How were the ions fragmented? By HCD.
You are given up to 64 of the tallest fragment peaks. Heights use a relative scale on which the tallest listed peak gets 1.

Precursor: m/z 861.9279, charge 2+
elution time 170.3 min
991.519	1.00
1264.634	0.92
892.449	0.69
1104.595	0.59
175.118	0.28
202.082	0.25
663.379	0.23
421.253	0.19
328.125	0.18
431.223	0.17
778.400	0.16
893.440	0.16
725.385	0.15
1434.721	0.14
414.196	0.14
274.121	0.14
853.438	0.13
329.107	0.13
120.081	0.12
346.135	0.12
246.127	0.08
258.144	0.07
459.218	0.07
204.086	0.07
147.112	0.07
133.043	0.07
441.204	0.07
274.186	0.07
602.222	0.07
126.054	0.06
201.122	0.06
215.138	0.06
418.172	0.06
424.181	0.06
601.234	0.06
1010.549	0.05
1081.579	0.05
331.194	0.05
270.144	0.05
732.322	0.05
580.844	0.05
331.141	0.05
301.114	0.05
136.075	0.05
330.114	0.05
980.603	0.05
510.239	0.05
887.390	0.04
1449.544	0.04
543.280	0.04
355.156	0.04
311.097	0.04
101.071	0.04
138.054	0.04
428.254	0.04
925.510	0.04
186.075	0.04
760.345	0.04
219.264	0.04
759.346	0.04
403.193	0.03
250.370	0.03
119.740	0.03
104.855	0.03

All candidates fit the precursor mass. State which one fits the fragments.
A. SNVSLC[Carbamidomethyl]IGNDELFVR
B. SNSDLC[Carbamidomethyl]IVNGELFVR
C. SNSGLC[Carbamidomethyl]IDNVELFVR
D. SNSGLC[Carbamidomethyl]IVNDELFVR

The answer is D, SNSGLC[Carbamidomethyl]IVNDELFVR. Matched b and y ion counts: 7 for A, 6 for B, 12 for C and 14 for D.

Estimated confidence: 99%
Peak identities: 120.08 = imm F, 133.04 = imm C(cam), 175.12 = y1+, 202.08 = b2+, 246.13 = LC[Carbamidomethyl]-CO internal, 258.14 = SGL internal, 274.12 = LC[Carbamidomethyl] internal, 274.19 = y2+, 328.13 = b4-H2O+, 329.11 = b4-NH3+, 331.14 = GLC[Carbamidomethyl] internal, 346.14 = b4+, 418.17 = SGLC[Carbamidomethyl] internal, 421.25 = y3+, 431.22 = a5+, 441.20 = b5-H2O+, 459.22 = b5+, 601.23 = b6-H2O+, 602.22 = b6-NH3+, 663.38 = y5+, 732.32 = b7+, 778.40 = y6+, 892.45 = y7+, 991.52 = y8+, 1104.60 = y9+, 1264.63 = y10+, 1434.72 = y12+